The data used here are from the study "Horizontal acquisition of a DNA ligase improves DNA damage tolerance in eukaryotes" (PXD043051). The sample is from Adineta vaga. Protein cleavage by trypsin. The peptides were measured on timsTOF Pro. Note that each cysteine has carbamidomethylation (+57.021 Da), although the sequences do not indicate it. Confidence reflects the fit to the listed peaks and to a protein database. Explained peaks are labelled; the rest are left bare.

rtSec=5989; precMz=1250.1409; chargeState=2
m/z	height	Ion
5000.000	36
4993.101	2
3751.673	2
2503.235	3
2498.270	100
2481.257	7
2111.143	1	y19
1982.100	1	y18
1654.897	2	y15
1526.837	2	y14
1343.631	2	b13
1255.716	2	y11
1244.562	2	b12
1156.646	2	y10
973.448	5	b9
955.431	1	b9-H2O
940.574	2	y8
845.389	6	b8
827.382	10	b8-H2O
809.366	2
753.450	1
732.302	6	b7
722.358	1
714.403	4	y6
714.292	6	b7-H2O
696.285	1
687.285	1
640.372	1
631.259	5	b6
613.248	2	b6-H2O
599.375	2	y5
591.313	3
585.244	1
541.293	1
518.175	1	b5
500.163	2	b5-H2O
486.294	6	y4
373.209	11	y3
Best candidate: SADDELTIQGDVVSELIDLLPEK (confidence 99%)
Calculated mass: 2498.2639 Da | Error: +1.3 ppm | Intensity explained: 34% | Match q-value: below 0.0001 | Observed mass: 2498.267 Da | Order taken from the database: S1-D4, G10-V12, S14-E15, P21-K23